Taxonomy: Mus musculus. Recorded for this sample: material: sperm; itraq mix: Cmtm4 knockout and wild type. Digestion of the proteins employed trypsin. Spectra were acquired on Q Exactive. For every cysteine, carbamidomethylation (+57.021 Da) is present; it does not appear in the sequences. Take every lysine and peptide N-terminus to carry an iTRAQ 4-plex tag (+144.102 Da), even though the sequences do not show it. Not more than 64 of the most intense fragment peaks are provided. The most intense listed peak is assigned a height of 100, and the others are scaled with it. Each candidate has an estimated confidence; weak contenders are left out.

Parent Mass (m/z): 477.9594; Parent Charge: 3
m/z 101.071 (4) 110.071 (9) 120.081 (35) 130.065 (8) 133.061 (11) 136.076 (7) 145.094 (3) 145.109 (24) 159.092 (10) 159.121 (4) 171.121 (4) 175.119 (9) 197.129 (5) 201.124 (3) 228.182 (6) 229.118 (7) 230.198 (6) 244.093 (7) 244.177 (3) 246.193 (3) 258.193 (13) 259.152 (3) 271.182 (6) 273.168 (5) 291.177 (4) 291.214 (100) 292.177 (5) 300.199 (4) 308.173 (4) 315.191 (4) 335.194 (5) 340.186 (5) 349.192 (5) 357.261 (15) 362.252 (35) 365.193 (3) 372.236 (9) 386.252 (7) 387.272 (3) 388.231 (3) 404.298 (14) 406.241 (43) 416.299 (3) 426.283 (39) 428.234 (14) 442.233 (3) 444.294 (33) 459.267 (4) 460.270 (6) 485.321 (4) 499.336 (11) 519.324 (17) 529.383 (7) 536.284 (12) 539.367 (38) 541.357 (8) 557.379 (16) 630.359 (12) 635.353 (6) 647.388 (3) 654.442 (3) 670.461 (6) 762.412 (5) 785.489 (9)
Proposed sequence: LVSIIDQIDK
Chance of being right: 0.99
Molecular formula: C59[13C]6H114N14[15N]2O19
Theoretical neutral mass: 1430.8588 Da
Error: -1.7 ppm
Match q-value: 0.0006
Protein match: Radial spoke head protein 9 homolog (Rsph9, Q9D9V4)
Precursor neutral mass: 1430.856 Da
Order taken from the database: none
Peak labels:
mz,ion
101.071,imm(Q)
145.109,tag ion
201.124,int. SI
229.118,int. ID
230.198,a1
244.093,int. DQ
258.193,b1
291.214,y1
315.191,y4-H2O++
357.261,b2
388.231,y2-H2O
406.241,y2
416.299,a3
426.283,b3-H2O
444.294,b3
519.324,y3
529.383,a4
539.367,b4-H2O
557.379,b4
630.359,y4-NH3
647.388,y4
670.461,b5
762.412,y5
785.489,b6